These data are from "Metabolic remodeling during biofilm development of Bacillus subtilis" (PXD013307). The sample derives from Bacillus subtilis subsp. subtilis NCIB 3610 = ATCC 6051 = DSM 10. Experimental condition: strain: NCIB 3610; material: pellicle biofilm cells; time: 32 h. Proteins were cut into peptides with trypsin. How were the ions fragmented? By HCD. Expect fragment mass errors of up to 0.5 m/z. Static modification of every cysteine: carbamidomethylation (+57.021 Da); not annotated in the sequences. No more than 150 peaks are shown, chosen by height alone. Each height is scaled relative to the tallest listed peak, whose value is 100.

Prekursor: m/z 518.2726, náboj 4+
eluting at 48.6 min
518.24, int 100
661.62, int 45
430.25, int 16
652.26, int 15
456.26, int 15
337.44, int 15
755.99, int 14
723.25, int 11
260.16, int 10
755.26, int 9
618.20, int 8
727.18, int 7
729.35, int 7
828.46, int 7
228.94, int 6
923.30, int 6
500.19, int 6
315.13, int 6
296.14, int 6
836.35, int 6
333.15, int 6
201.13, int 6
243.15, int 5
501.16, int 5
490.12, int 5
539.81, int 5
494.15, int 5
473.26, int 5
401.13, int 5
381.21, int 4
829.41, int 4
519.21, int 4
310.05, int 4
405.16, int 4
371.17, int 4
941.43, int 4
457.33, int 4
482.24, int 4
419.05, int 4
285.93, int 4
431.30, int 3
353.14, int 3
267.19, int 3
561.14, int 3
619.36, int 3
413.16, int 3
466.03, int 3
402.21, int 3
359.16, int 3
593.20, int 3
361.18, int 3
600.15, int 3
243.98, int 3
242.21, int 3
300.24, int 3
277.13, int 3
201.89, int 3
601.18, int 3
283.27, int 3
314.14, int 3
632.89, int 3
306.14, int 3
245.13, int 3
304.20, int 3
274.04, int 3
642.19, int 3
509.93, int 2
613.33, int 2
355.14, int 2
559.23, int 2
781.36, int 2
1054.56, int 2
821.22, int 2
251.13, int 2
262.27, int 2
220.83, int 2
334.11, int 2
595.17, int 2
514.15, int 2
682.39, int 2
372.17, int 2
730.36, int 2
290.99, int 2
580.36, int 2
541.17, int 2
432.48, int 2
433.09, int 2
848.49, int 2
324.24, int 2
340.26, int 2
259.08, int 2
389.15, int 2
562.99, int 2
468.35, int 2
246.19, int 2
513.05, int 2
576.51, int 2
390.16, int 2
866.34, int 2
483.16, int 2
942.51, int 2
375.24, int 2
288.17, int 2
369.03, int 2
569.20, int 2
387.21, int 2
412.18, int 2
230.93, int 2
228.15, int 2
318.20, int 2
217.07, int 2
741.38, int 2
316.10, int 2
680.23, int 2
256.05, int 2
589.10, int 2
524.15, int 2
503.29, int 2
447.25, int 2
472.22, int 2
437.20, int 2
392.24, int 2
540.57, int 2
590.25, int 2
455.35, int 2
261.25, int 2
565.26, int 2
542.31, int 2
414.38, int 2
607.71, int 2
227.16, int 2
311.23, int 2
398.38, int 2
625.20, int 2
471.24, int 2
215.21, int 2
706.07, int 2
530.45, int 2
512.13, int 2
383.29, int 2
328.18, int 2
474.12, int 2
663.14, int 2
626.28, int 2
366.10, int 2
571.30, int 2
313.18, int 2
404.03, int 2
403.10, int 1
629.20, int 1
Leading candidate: GKFPMGMGGEHLVSWPVIK
Estimated probability: 99%
Other contenders: n/a
PTMs: none
Calculated mass: 2069.0591 Da
Precursor mass error: +1.1 ppm
From protein: Agmatinase (speB, P70999)
Location: 102-120
Protein's organism: Bacillus subtilis
Stretches of unproven order: G1-F3, G8-E10, S14-W15, P16-V17, I18-K19
What each peak is:
260.16 → y2
456.26 → y4
729.35 → y6
828.46 → y7
941.43 → y8
539.81 → y9 2+
661.62 → y12 2+
727.18 → y13 2+
755.26 → y14 2+
333.15 → b3
430.25 → b4
618.20 → b6
243.15 → y2-NH3
315.13 → b3-H2O
431.30 → b4 13C
457.33 → y4 13C
619.36 → b6 13C
730.36 → y6 13C
829.41 → y7 13C
942.51 → y8 13C